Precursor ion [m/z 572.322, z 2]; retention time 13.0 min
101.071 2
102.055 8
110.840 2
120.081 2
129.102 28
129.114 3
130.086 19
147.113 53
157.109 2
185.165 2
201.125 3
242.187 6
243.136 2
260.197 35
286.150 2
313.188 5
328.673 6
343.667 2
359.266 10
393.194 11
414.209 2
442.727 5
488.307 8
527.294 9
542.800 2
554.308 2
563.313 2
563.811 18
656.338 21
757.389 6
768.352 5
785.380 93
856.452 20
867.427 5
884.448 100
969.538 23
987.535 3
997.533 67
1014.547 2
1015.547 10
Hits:
- REQLEEVLK [firm, 99%]
Modified residues: none
Theoretical neutral mass: 1142.6295 Da
Matched intensity: 94%
Cleavages seen: 8 of 8
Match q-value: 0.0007
Residues whose order the peaks leave open: none
Ion assignments: 101.071: imm Q | 102.055: imm E | 129.102: y1-H2O | 129.114: a1 | 130.086: y1-NH3 | 147.113: y1 | 242.187: y2-H2O | 243.136: internal LE | 260.197: y2 | 286.150: b2 | 328.673: b5²⁺ | 359.266: y3 | 393.194: b6²⁺ | 414.209: b3 | 442.727: b7²⁺ | 488.307: y4 | 527.294: b4 | 563.313: precursor-H2O²⁺ | 563.811: precursor-NH3²⁺ | 656.338: b5 | 757.389: a6 | 768.352: b6-NH3 | 785.380: b6 | 856.452: a7 | 867.427: b7-NH3 | 884.448: b7 | 969.538: a8 | 987.535: y8 | 997.533: b8

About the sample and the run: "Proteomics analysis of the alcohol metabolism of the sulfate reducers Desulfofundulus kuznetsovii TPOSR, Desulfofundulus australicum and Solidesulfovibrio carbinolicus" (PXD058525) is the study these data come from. Sample details: organism: Desulfofundulus kuznetsovii; strain: TPOSR; material: cells; genotype: wild type; treatment: electron donor: butanol; dose: 5 mM; medium: sulfate basal medium with cobalt and vitamin B12; time: mid-exponential phase; setting: 55 °C. Cleavage enzyme: trypsin. Acquired on Orbitrap Exploris 480 with HCD.